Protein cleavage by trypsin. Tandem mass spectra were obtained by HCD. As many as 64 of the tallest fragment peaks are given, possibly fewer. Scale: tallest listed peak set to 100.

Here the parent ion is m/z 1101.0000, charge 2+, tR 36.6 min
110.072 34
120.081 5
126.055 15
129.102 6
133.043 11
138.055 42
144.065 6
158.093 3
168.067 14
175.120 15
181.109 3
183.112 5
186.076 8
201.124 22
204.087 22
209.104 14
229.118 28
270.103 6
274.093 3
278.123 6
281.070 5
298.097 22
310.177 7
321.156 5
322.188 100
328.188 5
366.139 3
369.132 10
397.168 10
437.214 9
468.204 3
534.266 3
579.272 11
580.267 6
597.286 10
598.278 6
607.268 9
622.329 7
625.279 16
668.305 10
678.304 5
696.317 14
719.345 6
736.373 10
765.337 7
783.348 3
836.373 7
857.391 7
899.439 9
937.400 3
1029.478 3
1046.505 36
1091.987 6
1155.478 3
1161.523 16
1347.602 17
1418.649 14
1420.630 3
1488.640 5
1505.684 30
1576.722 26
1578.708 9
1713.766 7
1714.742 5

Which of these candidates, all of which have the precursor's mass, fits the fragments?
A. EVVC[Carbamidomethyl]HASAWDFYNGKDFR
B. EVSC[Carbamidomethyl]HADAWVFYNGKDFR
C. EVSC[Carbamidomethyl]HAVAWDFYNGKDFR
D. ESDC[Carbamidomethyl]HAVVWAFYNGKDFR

EVVC[Carbamidomethyl]HASAWDFYNGKDFR, listed as A. The counts of b and y ions that match are 21 for A, 9 for B, 13 for C and 8 for D.

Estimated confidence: 99%
Assigned peaks:
y2: 322.188
y8: 1046.505
immonium H: 110.072
y12: 1505.684
b2: 229.118
y13: 1576.722
int C[Carbamidomethyl]H: 298.097
a2: 201.124
y10: 1347.602
y9: 1161.523
b5: 625.279
y1: 175.120
int HA: 209.104
y11: 1418.649
b6: 696.317
immonium C(cam): 133.043
int C[Carbamidomethyl]HA: 369.132
y6: 736.373
int VC[Carbamidomethyl]H: 397.168
y7: 899.439
y3: 437.214
b5-H2O: 607.268
y5: 622.329
b7-H2O: 765.337
b8-H2O: 836.373
y14^2: 857.391
b3-H2O: 310.177
y14: 1713.766
precursor-H2O^2: 1091.987
int C[Carbamidomethyl]H-CO: 270.103
y6-NH3: 719.345
b6-H2O: 678.304
immonium F: 120.081
b3: 328.188
y12-NH3: 1488.640
b7: 783.348
int HA-CO: 181.109
y1-NH3: 158.093
y15^2: 937.400
int VC[Carbamidomethyl]HA: 468.204
y8-NH3: 1029.478
b10: 1155.478